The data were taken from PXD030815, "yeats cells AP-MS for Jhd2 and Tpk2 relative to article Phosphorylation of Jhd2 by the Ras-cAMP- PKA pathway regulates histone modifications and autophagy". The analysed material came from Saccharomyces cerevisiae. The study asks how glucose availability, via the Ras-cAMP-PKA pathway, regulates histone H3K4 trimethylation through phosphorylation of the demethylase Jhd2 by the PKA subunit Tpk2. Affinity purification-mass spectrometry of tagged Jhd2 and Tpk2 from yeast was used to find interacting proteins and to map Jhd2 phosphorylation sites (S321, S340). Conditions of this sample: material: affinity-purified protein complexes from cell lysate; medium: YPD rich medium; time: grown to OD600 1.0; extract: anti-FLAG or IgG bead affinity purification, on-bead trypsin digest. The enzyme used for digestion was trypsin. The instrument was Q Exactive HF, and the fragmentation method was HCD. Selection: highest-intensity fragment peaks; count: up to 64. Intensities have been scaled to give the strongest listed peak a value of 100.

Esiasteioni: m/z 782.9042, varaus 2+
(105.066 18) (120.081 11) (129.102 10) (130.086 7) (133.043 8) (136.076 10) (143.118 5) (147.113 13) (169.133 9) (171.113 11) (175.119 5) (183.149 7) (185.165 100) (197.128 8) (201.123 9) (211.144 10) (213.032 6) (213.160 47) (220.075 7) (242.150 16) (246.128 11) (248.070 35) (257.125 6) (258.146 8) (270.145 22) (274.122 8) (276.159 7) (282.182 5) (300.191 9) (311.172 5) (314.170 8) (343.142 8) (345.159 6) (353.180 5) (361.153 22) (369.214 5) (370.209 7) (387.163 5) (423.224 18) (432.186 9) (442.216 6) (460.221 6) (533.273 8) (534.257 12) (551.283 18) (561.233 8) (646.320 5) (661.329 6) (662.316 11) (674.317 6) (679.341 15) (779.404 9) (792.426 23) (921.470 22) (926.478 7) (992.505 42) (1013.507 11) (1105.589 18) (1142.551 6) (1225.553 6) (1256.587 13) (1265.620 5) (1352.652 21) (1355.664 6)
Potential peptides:
- VISC(+57.02)LAELQQFEK (prob. 99%)
Modified residues: carbamidomethylation on C4 | Formula: C69H113N17O22S | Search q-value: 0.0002 | Protein's organism: Saccharomyces cerevisiae
Annotation:
(105.066 18)[unknown] (120.081 11)[F immonium] (129.102 10)[y1-H2O] (130.086 7)[y1-NH3] (133.043 8)[C(cam) immonium] (136.076 10)[unknown] (143.118 5)[unknown] (147.113 13)[y1] (169.133 9)[unknown] (171.113 11)[unknown] (175.119 5)[unknown] (183.149 7)[unknown] (185.165 100)[a2] (197.128 8)[unknown] (201.123 9)[IS internal] (211.144 10)[unknown] (213.032 6)[unknown] (213.160 47)[b2] (220.075 7)[SC(+57.02)-CO internal] (242.150 16)[LQ internal] (246.128 11)[C(+57.02)L-CO internal] (248.070 35)[SC(+57.02) internal] (257.125 6)[QQ internal] (258.146 8)[y2-H2O] (270.145 22)[unknown] (274.122 8)[C(+57.02)L internal] (276.159 7)[unknown] (282.182 5)[b3-H2O] (300.191 9)[b3] (311.172 5)[unknown] (314.170 8)[LAE internal] (343.142 8)[ISC(+57.02)-H2O internal] (345.159 6)[C(+57.02)LA internal] (353.180 5)[unknown] (361.153 22)[ISC(+57.02) internal] (369.214 5)[unknown] (370.209 7)[LQQ internal] (387.163 5)[unknown] (423.224 18)[y3] (432.186 9)[unknown] (442.216 6)[b4-H2O] (460.221 6)[b4] (533.273 8)[y4-H2O] (534.257 12)[y4-NH3] (551.283 18)[y4] (561.233 8)[unknown] (646.320 5)[unknown] (661.329 6)[y5-H2O] (662.316 11)[y5-NH3] (674.317 6)[unknown] (679.341 15)[y5] (779.404 9)[unknown] (792.426 23)[y6] (921.470 22)[y7] (926.478 7)[unknown] (992.505 42)[y8] (1013.507 11)[unknown] (1105.589 18)[y9] (1142.551 6)[unknown] (1225.553 6)[unknown] (1256.587 13)[unknown] (1265.620 5)[y10] (1352.652 21)[y11] (1355.664 6)[unknown]